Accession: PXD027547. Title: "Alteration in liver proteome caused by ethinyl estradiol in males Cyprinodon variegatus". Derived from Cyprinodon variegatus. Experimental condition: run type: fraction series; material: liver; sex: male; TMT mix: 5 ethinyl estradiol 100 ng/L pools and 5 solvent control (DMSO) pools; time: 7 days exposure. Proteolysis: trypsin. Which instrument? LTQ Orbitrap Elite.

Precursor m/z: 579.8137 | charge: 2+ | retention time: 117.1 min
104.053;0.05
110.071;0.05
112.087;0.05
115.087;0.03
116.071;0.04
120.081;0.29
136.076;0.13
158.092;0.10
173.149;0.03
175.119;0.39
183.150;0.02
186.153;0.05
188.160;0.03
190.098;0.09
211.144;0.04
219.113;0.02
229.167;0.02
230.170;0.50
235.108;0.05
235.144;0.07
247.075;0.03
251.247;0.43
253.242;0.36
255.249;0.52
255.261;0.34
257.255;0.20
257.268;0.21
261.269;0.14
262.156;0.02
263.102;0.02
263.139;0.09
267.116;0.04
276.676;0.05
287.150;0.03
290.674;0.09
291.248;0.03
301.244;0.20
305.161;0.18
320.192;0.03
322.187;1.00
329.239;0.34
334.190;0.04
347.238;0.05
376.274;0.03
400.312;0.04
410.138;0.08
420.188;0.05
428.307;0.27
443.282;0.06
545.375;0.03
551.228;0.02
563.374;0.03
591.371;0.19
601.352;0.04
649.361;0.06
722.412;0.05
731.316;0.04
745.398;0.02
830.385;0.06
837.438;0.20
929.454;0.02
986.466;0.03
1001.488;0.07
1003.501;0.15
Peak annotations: 104.053 -> imm(M); 112.087 -> imm(R-NH3); 120.081 -> imm(F); 136.076 -> imm(Y); 158.092 -> y1-NH3; 175.119 -> y1; 230.170 -> cleaved tag; 235.108 -> int(DF-CO); 235.144 -> int(VY-CO); 247.075 -> int(MD); 263.102 -> int(DF); 263.139 -> int(VY); 301.244 -> a1; 305.161 -> y2-NH3; 322.187 -> y2; 329.239 -> b1; 400.312 -> a2; 410.138 -> int(YMD); 420.188 -> y3-NH3; 428.307 -> b2; 551.228 -> y4-NH3; 563.374 -> a3; 591.371 -> b3; 722.412 -> b4; 731.316 -> y5; 830.385 -> y6; 837.438 -> b5
Peptide call: (tmt)-VVYMDFR - almost certain
Modified residues: a TMT 6/10/11-plex tag on the N-terminus
Chemical formula: C51[13C]4H84N11[15N]O13S
Calculated mass: 1157.6106 Da
Precursor error: +1.9 ppm
Matched intensity: 56%
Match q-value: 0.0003
Precursor neutral mass: 1157.613 Da
Residues the ladder does not order: none